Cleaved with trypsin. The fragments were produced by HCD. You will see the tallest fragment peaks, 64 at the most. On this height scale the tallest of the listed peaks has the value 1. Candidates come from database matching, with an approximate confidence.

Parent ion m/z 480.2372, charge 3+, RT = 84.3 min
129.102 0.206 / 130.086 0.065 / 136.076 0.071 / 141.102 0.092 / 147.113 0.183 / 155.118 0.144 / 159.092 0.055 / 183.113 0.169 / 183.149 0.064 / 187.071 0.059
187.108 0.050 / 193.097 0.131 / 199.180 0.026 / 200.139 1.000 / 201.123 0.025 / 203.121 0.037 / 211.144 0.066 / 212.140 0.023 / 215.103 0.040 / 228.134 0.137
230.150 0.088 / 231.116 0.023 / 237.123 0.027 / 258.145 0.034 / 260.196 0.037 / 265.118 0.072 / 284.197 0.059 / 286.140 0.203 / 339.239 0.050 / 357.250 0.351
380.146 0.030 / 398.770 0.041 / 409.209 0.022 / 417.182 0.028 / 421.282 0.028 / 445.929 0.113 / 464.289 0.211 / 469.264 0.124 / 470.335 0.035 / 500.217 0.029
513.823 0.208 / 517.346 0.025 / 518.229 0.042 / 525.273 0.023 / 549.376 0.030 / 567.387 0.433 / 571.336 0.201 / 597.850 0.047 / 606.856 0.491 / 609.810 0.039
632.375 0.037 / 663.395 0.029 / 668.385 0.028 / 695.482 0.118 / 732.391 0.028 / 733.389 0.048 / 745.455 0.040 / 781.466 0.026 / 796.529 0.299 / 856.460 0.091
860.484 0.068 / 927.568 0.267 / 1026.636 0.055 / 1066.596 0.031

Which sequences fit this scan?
{"GYDGWDLDTLRK": 0.99}

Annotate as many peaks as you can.
129.102 y1-H2O, 130.086 y1-NH3, 136.076 imm Y, 147.113 y1, 159.092 imm W, 193.097 a2, 200.139 y3-NH3 2+, 517.346 y4, 609.810 y10 2+, 632.375 y5, 745.455 y6, 860.484 y7
Looks chimeric with: NIADVMTKPLPIK, 3+, precursor 480.61. Ions: 228.134 b2, 260.196 y2, 357.250 y3, 470.335 y4, 567.387 y5, 695.482 y6, 796.529 y7, 927.568 y8, 1026.636 y9